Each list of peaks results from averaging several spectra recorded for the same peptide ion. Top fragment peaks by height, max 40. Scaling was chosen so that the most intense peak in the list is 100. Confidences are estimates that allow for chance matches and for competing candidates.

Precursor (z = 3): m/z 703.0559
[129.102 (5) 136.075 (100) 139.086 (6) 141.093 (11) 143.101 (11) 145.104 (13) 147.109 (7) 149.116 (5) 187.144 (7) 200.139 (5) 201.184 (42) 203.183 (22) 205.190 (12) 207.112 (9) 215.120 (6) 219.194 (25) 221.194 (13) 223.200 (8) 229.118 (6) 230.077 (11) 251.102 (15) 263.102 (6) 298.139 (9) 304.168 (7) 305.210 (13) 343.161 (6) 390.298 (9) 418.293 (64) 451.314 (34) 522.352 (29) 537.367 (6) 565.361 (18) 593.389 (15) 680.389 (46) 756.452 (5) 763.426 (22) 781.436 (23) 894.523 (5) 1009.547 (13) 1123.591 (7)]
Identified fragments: y1 +K[iTRAQ8plex] 451.314 | y2 +A 522.352 | y3 +A 593.389 | y4 +Y 756.452 | b1 +[iTRAQ8plex]-L 418.293 | b2 +F 565.361 | b3 +D 680.389 | b4 +T 781.436 | b5 +I 894.523 | b6 +D 1009.547 | b7 +N 1123.591 | b4-18 763.426 | a1 390.298 | a2 537.367 | internal ID 229.118 | internal DN 230.077 | internal FD 263.102 | internal IDN 343.161 | immonium Y 136.075 | intact tag 305.210
Ranking:
1. [iTRAQ8plex]-LFDTIDNLDYAAK[iTRAQ8plex] (0.99)
Molecular formula: C82[13C]14H151N21[15N]2O29
Calculated monoisotopic mass: 2106.1458 Da
Share of listed intensity explained: 65%
Bonds covered: 11 of 12
From protein: Oxygen-evolving enhancer protein 3-1, chloroplastic (PSBQ1, Q9XFT3)
Residues: 186-198
Taxon: Arabidopsis thaliana
Residues whose order the peaks leave open: L8-D9

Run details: The sample derives from Arabidopsis thaliana. Ion dissociation was performed by HCD.